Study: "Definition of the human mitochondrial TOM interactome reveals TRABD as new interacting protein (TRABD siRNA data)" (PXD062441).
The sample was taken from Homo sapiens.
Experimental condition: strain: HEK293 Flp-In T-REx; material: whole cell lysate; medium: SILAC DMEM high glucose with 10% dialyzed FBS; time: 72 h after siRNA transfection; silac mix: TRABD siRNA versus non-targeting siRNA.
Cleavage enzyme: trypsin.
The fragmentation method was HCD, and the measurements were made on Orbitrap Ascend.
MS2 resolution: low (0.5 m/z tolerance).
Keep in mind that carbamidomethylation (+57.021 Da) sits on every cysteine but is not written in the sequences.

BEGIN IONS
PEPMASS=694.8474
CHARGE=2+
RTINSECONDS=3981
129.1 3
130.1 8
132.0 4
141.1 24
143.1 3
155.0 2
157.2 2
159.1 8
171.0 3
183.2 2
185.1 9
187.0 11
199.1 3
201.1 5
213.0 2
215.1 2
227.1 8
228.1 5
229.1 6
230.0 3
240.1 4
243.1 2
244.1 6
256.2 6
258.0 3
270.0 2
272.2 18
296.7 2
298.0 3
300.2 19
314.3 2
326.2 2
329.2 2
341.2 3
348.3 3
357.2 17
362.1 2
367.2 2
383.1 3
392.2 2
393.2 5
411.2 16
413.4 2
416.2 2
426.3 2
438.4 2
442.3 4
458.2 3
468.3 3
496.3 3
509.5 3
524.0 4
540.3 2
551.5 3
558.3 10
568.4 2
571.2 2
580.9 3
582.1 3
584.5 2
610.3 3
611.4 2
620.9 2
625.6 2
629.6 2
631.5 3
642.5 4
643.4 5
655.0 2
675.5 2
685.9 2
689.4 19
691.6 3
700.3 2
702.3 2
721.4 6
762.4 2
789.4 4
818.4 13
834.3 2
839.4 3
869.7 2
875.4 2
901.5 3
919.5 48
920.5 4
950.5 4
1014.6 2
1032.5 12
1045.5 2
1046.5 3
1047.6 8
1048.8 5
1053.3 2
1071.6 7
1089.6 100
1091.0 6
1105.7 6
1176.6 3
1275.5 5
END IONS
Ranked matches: {"LWGLTEMFPER[+10.0083]": 0.99}
Modifications: a heavy SILAC label on R11 | Elemental formula: C58[13C]6H95N11[15N]4O17S | Intensity explained: 55% | Cleavages seen: 10 of 10 | Protein: Mitochondrial import receptor subunit TOM22 homolog (TOMM22, Q9NS69) | Residues: 48-58 | Organism: Homo sapiens | Residues the ladder does not order: none
Matched peaks: y1 185.1 | y2 314.3 | y3 411.2 | y4 558.3 | y5 689.4 | y6 818.4 | y7 919.5 | y8 1032.5 | y9 1089.6 | y10 1275.5 | b2 300.2 | b3 357.2 | y7-H2O 901.5 | y9-H2O 1071.6 | a2 272.2 | a3 329.2 | a4 442.3 | a8 950.5 | a9 1047.6 | a10 1176.6 | immonium W 159.1 | y7 13C 920.5